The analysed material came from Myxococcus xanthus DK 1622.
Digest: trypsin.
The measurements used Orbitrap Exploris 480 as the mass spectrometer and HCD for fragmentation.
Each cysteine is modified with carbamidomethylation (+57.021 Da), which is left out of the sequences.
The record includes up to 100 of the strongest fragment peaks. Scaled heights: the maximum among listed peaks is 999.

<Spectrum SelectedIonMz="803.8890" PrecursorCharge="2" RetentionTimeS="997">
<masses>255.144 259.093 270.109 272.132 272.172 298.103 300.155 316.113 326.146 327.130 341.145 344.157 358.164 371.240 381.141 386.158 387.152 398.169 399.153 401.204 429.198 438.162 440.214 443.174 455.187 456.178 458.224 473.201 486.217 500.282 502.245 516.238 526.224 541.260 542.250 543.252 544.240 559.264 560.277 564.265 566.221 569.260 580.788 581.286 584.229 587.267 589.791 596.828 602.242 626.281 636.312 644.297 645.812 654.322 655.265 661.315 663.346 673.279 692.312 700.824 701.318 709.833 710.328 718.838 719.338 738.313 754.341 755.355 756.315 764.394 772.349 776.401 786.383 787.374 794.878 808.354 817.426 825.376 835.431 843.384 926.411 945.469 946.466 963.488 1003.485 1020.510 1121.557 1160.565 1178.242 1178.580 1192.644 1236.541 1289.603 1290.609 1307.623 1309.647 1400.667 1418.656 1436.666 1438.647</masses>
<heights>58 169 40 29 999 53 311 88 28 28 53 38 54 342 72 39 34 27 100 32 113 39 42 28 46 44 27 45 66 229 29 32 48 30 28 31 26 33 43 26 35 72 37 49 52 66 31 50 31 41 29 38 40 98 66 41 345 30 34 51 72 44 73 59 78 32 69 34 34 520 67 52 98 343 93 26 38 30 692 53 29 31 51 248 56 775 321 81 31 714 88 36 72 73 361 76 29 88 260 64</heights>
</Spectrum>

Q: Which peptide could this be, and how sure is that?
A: AVEEGTGQATYEVPR
Assignment confidence: very high, 99%

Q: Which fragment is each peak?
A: 272.172 y2 | 1020.510 y9 | 1178.580 y11 | 835.431 y7 | 764.394 y6 | 1307.623 y12 | 663.346 y5 | 371.240 y3 | 1121.557 y10 | 300.155 b3 | 1436.666 y13 | 963.488 y8 | 500.282 y4 | 259.093 int. EE | 429.198 b4 | 794.878 p-H2O^2 | 316.113 int. EEG | 1418.656 y13-H2O | 1160.565 y11-H2O | 719.338 y13^2+i | 1290.609 y12-H2O+i | 710.328 y13-NH3^2 | 569.260 b6-H2O | 1289.603 y12-H2O | 754.341 b8-H2O | 772.349 b8 | 486.217 b5 | 587.267 b6 | 718.838 y13^2 | 255.144 y2-NH3 | 1003.485 y9-NH3 | 843.384 b9 | 298.103 int. EEG-H2O | 946.466 y8-NH3 | 581.286 y11-NH3^2 | 709.833 y13-H2O^2 | 626.281 b7-H2O | 344.157 int. GTGQ | 817.426 y7-H2O | 580.788 y11-H2O^2 | 1236.541 b12 | 401.204 a4 | 589.791 y11^2 | 825.376 b9-H2O | 502.245 y9-NH3^2 | 458.224 a5

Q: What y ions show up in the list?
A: y2, y3, y4, y5, y6, y7, y8, y9, y10, y11, y12 and y13.

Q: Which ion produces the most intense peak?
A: The ion observed at m/z 272.172 is y2. It represents the last 2 residues (PR), charge 1+.

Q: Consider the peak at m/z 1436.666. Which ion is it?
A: m/z 1436.666 corresponds to y13, i.e. the last 13 residues (EEGTGQATYEVPR), charge 1+.

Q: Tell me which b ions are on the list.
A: b3, b4, b5, b6, b8, b9 and b12.